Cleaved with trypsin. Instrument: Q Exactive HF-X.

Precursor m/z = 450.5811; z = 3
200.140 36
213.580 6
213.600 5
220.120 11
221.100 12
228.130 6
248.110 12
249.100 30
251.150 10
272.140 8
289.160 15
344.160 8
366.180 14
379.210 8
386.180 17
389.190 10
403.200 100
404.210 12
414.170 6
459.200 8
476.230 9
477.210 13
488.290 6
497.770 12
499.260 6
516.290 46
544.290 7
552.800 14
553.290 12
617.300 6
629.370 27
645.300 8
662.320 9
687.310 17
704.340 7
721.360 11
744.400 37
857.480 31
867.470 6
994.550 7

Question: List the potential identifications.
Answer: NLQHLDLLNNR
Probability: 99%

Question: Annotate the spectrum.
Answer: a2 (200.140); b2 (228.130); int(HL) (251.150); y2-NH3 (272.140); y2 (289.160); int(LQH) (379.210); y3-NH3 (386.180); y3 (403.200); b4-NH3 (476.230); y8²⁺ (497.770); y4-NH3 (499.260); y4 (516.290); y9-H2O²⁺ (552.800); y9-NH3²⁺ (553.290); y5 (629.370); b6-NH3 (704.340); b6 (721.360); y6 (744.400); y7 (857.480); y8 (994.550)